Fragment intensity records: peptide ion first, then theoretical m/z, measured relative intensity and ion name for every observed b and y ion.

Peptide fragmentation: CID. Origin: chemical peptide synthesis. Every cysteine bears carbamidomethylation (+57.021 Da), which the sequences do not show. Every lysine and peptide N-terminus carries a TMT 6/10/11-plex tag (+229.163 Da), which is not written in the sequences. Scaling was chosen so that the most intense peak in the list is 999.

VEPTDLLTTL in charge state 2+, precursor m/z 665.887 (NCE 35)
- 233.150 → 187 y2
- 334.197 → 187 y3
- 447.281 → 62 y4
- 656.382 → 999 b4
- 884.493 → 250 b6
- 997.577 → 624 b7
- 1098.624 → 500 b8

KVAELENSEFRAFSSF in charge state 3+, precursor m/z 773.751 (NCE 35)
- 253.118 → 40 y2
- 294.218 → 120 b1²⁺
- 340.150 → 10 y3
- 343.752 → 160 b2²⁺
- 357.682 → 30 y6²⁺
- 379.270 → 270 b3²⁺
- 431.216 → 10 y7²⁺
- 443.792 → 999 b4²⁺
- 487.219 → 40 y4
- 500.334 → 470 b5²⁺
- 539.254 → 30 y9²⁺
- 558.256 → 20 y5
- 564.855 → 639 b6²⁺
- 587.428 → 100 b1
- 596.275 → 40 y10²⁺
- 621.877 → 350 b7²⁺
- 660.796 → 460 y11²⁺
- 665.393 → 390 b8²⁺
- 686.497 → 50 b2
- 714.357 → 130 y6
- 717.338 → 20 y12²⁺
- 729.914 → 999 b9²⁺
- 757.534 → 80 b3
- 803.448 → 200 b10²⁺
- 817.378 → 10 y14²⁺
- 861.425 → 739 y7
- 881.499 → 180 b11²⁺
- 886.576 → 140 b4
- 917.017 → 160 b12²⁺
- 990.468 → 589 y8
- 999.660 → 100 b5
- 1034.067 → 380 b14²⁺
- 1077.500 → 440 y9
- 1128.703 → 70 b6
- 1191.543 → 370 y10
- 1242.746 → 10 b7
- 1320.585 → 170 y11
- 1433.670 → 140 y12
- 1458.820 → 10 b9
- 1562.712 → 60 y13
- 1633.749 → 40 y14
- 1732.818 → 20 y15

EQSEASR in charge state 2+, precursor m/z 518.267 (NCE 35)
- 175.119 → 210 y1
- 231.619 → 30 y4²⁺
- 262.151 → 40 y2
- 333.188 → 559 y3
- 359.213 → 220 b1
- 462.231 → 20 y4
- 487.271 → 100 b2
- 549.263 → 90 y5
- 574.303 → 150 b3
- 677.321 → 230 y6
- 703.346 → 999 b4
- 774.383 → 430 b5
- 861.415 → 370 b6

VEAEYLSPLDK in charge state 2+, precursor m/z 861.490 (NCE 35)
- 329.239 → 140 b1
- 376.276 → 909 y1
- 458.281 → 390 b2
- 491.303 → 140 y2
- 529.318 → 190 b3
- 604.387 → 30 y3
- 658.361 → 729 b4
- 701.440 → 999 y4
- 788.472 → 889 y5
- 821.424 → 699 b5
- 901.556 → 390 y6
- 934.508 → 809 b6
- 1021.540 → 679 b7
- 1064.619 → 450 y7
- 1193.661 → 170 y8
- 1231.677 → 70 b9
- 1264.699 → 250 y9
- 1346.704 → 679 b10
- 1393.741 → 200 y10

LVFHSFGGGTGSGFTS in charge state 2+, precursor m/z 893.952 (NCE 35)
- 343.254 → 163 b1
- 442.323 → 265 b2
- 537.800 → 122 b8²⁺
- 555.241 → 61 y6
- 566.311 → 122 b9²⁺
- 589.391 → 387 b3
- 599.760 → 20 y13²⁺
- 616.835 → 204 b10²⁺
- 645.346 → 184 b11²⁺
- 656.289 → 102 y7
- 688.862 → 489 b12²⁺
- 713.310 → 82 y8
- 717.372 → 938 b13²⁺
- 722.828 → 41 y15²⁺
- 726.450 → 673 b4
- 770.332 → 122 y9
- 790.907 → 999 b14²⁺
- 813.482 → 550 b5
- 827.353 → 428 y10
- 841.430 → 938 b15²⁺
- 960.550 → 428 b6
- 974.421 → 143 y11
- 1017.572 → 326 b7
- 1061.453 → 143 y12
- 1074.593 → 285 b8
- 1131.615 → 245 b9
- 1198.512 → 122 y13
- 1232.662 → 204 b10
- 1289.684 → 122 b11
- 1345.581 → 102 y14
- 1376.716 → 41 b12
- 1433.737 → 41 b13
- 1444.649 → 61 y15
- 1580.806 → 20 b14

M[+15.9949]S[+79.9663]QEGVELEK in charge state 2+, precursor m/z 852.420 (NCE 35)
- 376.276 → 999 y1
- 377.206 → 240 b1
- 423.760 → 20 y5²⁺
- 505.318 → 160 y2
- 516.792 → 10 y7²⁺
- 544.204 → 60 b2
- 618.402 → 519 y3
- 672.263 → 30 b3
- 747.445 → 350 y4
- 801.305 → 280 b4
- 846.513 → 10 y5
- 903.535 → 509 y6
- 957.395 → 200 b6
- 1032.578 → 160 y7
- 1086.438 → 170 b7
- 1160.636 → 290 y8
- 1199.522 → 90 b8
- 1327.634 → 60 y9
- 1328.564 → 140 b9

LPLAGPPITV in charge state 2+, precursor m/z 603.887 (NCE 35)
- 219.134 → 318 y2
- 343.254 → 272 b1
- 429.271 → 91 y4
- 526.324 → 636 y5
- 553.391 → 454 b3
- 583.345 → 727 y6
- 624.428 → 954 b4
- 654.382 → 318 y7
- 681.450 → 908 b5
- 778.502 → 91 b6
- 864.519 → 318 y9
- 988.639 → 999 b8

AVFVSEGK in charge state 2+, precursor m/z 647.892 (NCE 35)
- 301.207 → 410 b1
- 376.276 → 300 y1
- 400.276 → 509 b2
- 433.297 → 929 y2
- 547.344 → 999 b3
- 562.340 → 160 y3
- 733.445 → 240 b5
- 748.440 → 539 y5
- 862.487 → 400 b6
- 895.509 → 879 y6
- 919.509 → 320 b7
- 994.577 → 320 y7

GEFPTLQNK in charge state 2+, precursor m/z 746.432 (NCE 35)
- 287.192 → 80 b1
- 376.276 → 659 y1
- 416.234 → 729 b2
- 416.758 → 90 y5²⁺
- 465.285 → 30 y6²⁺
- 490.319 → 200 y2
- 538.819 → 30 y7²⁺
- 563.303 → 729 b3
- 603.340 → 30 y8²⁺
- 618.377 → 250 y3
- 660.355 → 90 b4
- 731.461 → 170 y4
- 761.403 → 190 b5
- 832.509 → 80 y5
- 874.487 → 240 b6
- 929.562 → 999 y6
- 1002.546 → 240 b7
- 1076.630 → 390 y7
- 1116.589 → 160 b8
- 1205.673 → 40 y8

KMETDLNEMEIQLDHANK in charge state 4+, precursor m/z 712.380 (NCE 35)
- 294.218 → 20 b1²⁺
- 349.711 → 210 y4²⁺
- 359.738 → 20 b2²⁺
- 376.276 → 100 y1
- 389.894 → 20 y8³⁺
- 407.224 → 60 y5²⁺
- 424.259 → 100 b3²⁺
- 463.766 → 40 y6²⁺
- 474.783 → 50 b4²⁺
- 476.589 → 10 y10³⁺
- 490.319 → 320 y2
- 519.603 → 50 y11³⁺
- 527.796 → 40 y7²⁺
- 532.297 → 519 b5²⁺
- 561.356 → 470 y3
- 584.338 → 140 y8²⁺
- 587.428 → 30 b1
- 588.839 → 70 b6²⁺
- 645.860 → 310 b7²⁺
- 648.859 → 70 y9²⁺
- 698.415 → 230 y4
- 754.031 → 140 y17³⁺
- 762.722 → 360 b15³⁺
- 775.902 → 280 b9²⁺
- 778.901 → 60 y11²⁺
- 786.401 → 250 b16³⁺
- 813.442 → 220 y5
- 824.415 → 240 b17³⁺
- 835.922 → 60 y12²⁺
- 840.423 → 999 b10²⁺
- 847.511 → 20 b3
- 892.464 → 270 y13²⁺
- 896.965 → 749 b11²⁺
- 926.526 → 110 y6
- 949.978 → 30 y14²⁺
- 960.994 → 310 b12²⁺
- 1000.501 → 60 y15²⁺
- 1017.536 → 20 b13²⁺
- 1054.584 → 40 y7
- 1063.586 → 30 b5
- 1065.023 → 20 y16²⁺
- 1075.050 → 609 b14²⁺
- 1130.543 → 30 y17²⁺
- 1167.668 → 20 y8
- 1176.670 → 30 b6
- 1290.713 → 10 b7
- 1296.711 → 10 y9
- 1419.755 → 10 b8